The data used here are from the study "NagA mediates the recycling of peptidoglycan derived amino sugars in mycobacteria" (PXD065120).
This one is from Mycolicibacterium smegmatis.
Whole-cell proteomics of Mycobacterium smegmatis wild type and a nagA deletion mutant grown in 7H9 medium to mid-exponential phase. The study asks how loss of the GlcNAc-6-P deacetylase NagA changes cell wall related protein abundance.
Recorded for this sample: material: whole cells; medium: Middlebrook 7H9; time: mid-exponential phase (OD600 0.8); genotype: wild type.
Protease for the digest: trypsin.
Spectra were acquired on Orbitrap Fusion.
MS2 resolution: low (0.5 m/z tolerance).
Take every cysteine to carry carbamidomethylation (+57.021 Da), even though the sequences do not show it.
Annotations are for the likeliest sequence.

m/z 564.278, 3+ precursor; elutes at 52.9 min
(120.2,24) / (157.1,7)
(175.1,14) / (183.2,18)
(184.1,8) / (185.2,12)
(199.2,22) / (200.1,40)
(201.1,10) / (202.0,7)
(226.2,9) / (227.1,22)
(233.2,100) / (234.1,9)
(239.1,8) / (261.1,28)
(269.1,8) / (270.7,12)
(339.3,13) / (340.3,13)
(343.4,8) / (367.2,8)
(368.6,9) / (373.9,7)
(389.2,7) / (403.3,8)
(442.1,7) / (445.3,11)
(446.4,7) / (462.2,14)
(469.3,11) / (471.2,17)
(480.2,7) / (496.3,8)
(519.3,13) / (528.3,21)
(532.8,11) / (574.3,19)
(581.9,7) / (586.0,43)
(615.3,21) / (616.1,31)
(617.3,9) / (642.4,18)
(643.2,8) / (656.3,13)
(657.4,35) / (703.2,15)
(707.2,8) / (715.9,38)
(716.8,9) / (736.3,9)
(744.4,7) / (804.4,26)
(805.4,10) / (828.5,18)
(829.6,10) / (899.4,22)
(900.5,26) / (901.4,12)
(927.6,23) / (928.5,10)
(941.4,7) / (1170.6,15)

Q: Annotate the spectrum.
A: 175.1 is y1 +R, 445.3 is y4 +AAQ, 574.3 is y5 +E, 804.4 is y7 +TE, 941.4 is y8 +H, 471.2 is y8^2, 528.3 is y10^2 +GG, 1170.6 is y11 +D, 586.0 is y11^2, 642.4 is y12^2 +I, 715.9 is y13^2 +F, 261.1 is b2 +FL, 157.1 is y1-18, 462.2 is y8-18^2, 519.3 is y10-18^2, 233.2 is a2, 805.4 is y7 isotope

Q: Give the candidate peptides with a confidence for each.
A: FLFIDGGHTEEAAQR
How sure: very high, 99%